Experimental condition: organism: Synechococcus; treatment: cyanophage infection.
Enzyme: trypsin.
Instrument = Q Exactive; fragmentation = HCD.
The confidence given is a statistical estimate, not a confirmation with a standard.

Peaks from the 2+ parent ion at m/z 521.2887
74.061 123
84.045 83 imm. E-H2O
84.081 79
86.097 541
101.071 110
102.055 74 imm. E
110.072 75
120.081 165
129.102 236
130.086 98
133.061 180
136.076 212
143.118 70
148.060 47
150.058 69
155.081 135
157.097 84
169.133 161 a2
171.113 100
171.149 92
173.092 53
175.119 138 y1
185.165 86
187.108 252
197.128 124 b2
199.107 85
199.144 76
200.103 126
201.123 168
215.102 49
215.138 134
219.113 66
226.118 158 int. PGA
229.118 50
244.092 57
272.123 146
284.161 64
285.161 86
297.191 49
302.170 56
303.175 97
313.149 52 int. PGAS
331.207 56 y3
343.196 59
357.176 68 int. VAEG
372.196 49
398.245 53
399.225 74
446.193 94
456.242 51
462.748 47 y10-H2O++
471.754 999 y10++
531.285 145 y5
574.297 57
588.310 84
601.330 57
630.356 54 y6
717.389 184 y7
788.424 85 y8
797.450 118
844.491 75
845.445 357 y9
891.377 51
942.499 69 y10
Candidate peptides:
1. VPGASVAEGVR (confidence 99%)
PTMs: none | Chemical formula: C44H76N14O15 | Monoisotopic mass: 1040.5615 Da | Share of listed intensity explained: 37% | Order not shown by the fragments: A7-E8, G9-V10